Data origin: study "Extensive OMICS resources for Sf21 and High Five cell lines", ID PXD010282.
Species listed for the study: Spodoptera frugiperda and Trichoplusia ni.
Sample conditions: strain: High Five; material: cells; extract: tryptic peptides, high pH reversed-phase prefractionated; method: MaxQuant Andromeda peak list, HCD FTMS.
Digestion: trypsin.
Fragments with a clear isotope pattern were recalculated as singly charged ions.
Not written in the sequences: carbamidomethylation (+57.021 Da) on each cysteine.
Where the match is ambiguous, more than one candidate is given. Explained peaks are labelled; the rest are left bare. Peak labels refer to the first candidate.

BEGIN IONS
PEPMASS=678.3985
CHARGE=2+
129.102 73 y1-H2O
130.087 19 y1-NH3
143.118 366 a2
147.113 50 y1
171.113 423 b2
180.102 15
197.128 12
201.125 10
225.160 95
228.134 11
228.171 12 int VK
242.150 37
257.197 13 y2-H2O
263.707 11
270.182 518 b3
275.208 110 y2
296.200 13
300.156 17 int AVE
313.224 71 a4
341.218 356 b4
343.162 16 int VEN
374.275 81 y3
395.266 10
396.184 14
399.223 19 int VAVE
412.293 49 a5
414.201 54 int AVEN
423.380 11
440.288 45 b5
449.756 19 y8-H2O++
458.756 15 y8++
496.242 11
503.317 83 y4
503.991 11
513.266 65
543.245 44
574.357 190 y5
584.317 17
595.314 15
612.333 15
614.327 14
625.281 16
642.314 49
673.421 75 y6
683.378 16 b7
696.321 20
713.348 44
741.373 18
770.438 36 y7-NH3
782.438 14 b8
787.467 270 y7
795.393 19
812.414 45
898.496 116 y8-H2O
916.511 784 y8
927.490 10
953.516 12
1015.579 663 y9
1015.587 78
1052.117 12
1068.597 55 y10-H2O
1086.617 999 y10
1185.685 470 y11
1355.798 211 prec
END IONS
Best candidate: GIVAVENVAEVKK (prob. 99%)
Mods: none
Molecular formula: C60H106N16O19
Monoisotopic mass: 1354.7820 Da
Precursor error: +0.3 ppm
Backbone bonds with an ion: 11 of 12
Measured neutral mass: 1354.782 Da